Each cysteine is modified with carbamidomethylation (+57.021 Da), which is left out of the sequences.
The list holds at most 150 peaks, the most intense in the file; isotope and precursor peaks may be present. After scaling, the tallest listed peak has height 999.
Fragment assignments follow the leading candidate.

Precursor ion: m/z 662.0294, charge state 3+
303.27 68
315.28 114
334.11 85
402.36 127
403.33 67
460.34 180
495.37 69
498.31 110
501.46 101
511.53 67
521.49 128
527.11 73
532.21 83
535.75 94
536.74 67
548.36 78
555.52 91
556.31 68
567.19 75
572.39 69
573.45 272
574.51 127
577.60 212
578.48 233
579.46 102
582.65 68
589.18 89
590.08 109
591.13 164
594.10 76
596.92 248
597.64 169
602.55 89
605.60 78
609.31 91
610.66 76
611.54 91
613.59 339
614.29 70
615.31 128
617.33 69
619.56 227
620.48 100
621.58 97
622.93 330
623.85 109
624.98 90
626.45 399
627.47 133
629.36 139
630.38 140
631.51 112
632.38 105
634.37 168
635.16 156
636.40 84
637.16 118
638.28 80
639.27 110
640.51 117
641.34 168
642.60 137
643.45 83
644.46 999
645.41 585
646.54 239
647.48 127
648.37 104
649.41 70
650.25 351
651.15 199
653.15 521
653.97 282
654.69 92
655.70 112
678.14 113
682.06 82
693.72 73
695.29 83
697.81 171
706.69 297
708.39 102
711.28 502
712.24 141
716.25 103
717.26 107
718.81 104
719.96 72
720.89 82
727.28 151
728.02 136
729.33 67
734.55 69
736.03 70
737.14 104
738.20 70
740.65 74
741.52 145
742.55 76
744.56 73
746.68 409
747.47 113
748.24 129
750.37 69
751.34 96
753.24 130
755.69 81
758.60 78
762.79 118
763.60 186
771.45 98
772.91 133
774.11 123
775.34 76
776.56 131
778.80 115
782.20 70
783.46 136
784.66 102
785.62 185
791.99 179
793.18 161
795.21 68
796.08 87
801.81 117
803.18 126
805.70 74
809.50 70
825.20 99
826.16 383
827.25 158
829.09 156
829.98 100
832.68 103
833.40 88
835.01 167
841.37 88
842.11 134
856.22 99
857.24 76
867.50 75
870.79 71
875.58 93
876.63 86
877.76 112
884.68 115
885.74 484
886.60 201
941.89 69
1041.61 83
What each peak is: y4 460.34 | y5 +L 573.45 | y13^2 736.03 | y15^2 +AD 829.09 | y16^2 +L 885.74 | b6 629.36 | b12^2 650.25 | b16^2 856.22 | y5+i 574.51
Peptide call: TLLADDAQKLDNLLGEVR
How sure: 95%
PTMs: none
Calculated mass: 1983.0637 Da
Mass error: +1.4 ppm
Intensity explained: 9%
Cleavages seen: 8 of 17
Protein: Microtubule-actin cross-linking factor 1 (Macf1, D3ZHV2)
Location: 4664-4681
Stretches of unproven order: T1-L2, A4-D5, A7-N12, G15-E16, V17-R18

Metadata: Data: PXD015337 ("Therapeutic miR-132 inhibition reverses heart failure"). The sample analysed here came from Rattus norvegicus. Digested with trypsin. Analysis was carried out on Orbitrap Fusion Lumos. Low-resolution MS/MS; allow 0.5 m/z on fragment masses.